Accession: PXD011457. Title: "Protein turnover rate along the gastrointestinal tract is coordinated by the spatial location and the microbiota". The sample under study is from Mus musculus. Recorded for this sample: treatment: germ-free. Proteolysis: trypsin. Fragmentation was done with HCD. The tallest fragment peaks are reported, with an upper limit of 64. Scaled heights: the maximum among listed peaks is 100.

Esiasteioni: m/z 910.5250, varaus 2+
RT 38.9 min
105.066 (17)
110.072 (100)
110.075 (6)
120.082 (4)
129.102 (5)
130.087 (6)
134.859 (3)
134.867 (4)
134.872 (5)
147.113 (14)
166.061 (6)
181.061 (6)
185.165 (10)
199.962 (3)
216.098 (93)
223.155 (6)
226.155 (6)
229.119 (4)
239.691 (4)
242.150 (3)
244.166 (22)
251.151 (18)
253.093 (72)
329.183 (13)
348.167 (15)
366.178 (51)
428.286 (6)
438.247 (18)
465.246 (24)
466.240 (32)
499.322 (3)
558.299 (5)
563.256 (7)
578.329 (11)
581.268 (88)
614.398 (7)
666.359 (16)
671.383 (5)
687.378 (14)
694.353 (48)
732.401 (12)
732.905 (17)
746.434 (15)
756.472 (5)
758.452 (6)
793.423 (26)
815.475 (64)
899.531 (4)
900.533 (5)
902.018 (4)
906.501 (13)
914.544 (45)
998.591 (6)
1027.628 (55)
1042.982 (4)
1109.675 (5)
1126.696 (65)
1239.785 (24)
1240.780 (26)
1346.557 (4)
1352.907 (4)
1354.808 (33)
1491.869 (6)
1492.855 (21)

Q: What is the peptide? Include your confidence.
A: SQIHDIVLVGGSTRIPK
ID confidence: 0.99

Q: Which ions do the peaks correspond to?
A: [(147.11, "y(1)"), (244.17, "y(2)"), (614.40, "y(5)"), (758.45, "y(7)"), (815.48, "y(8)"), (914.54, "y(9)"), (1027.63, "y(10)"), (1126.70, "y(11)"), (1239.79, "y(12)"), (1354.81, "y(13)"), (1491.87, "y(14)"), (746.43, "y(14)(2+)"), (216.10, "b(2)"), (329.18, "b(3)"), (466.24, "b(4)"), (581.27, "b(5)"), (694.35, "b(6)"), (793.42, "b(7)"), (906.50, "b(8)"), (732.40, "b(14)(2+)"), (129.10, "y(1)-18"), (130.09, "y(1)-17"), (226.16, "y(2)-18"), (1109.68, "y(11)-17"), (563.26, "b(5)-18"), (438.25, "a(4)"), (666.36, "a(6)"), (902.02, "precursor-17(2+)"), (223.16, "int IH-28"), (229.12, "int DI"), (242.15, "int QI"), (251.15, "int IH"), (253.09, "int HD"), (366.18, "int IHD"), (465.25, "int HDIV"), (110.07, "immonium H"), (732.91, "b(14)(2+) iso1"), (1240.78, "y(12) iso1")]